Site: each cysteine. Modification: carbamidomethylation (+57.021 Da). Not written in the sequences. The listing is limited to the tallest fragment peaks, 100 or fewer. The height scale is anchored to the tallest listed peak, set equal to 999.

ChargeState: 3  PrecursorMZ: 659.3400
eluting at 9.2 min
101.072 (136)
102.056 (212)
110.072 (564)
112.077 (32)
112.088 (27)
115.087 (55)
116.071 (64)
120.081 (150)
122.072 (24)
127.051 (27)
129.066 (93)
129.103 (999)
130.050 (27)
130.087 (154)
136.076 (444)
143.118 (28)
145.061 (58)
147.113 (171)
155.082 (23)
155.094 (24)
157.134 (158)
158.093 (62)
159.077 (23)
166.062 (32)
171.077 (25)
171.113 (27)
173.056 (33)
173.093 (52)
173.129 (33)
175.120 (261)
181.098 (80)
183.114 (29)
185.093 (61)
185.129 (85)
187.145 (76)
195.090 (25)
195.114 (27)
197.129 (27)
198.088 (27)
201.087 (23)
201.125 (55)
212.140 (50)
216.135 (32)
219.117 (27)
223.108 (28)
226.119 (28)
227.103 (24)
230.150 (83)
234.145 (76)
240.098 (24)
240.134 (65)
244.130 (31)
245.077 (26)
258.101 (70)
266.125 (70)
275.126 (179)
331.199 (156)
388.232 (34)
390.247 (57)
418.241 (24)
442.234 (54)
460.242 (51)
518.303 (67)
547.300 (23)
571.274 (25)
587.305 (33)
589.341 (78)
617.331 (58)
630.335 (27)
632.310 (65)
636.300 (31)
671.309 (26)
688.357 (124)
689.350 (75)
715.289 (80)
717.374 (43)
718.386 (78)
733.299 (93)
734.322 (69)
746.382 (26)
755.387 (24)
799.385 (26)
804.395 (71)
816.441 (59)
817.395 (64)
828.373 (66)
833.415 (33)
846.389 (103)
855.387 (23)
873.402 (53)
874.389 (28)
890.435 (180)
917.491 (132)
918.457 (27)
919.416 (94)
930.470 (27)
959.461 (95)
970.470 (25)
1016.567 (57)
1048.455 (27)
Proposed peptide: HHGQEGSILVTKVEEPSK isolated at M+1, probability 0.90
Calculated mass: 1974.0171 Da
Intensity explained: 45%
Source protein: Mannose-1-phosphate guanylyltransferase catalytic subunit beta (GMPPB, Q9Y5P6)
Protein positions: 126-143
Residues the ladder does not order: G3-S7, V13-E14
Assignments: 147.113 -> y1, 234.145 -> y2, 331.199 -> y3, 460.242 -> y4, 688.357 -> y6, 816.441 -> y7, 917.491 -> y8, 1016.567 -> y9, 275.126 -> b2, 733.299 -> b7, 846.389 -> b8, 959.461 -> b9, 129.103 -> y1-H2O, 130.087 -> y1-NH3, 216.135 -> y2-H2O, 442.234 -> y4-H2O, 571.274 -> y5-H2O, 715.289 -> b7-H2O, 828.373 -> b8-H2O, 101.072 -> imm. Q, 102.056 -> imm. E, 110.072 -> imm. H

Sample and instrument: The sample under study is from Homo sapiens. Experimental condition: material: peripheral blood mononuclear cells; treatment: inflammatory stimulation; extract: cytoplasmic protein fraction; method: Q Exactive, shotgun LC-MS/MS. The sample was digested using trypsin. These are HCD spectra.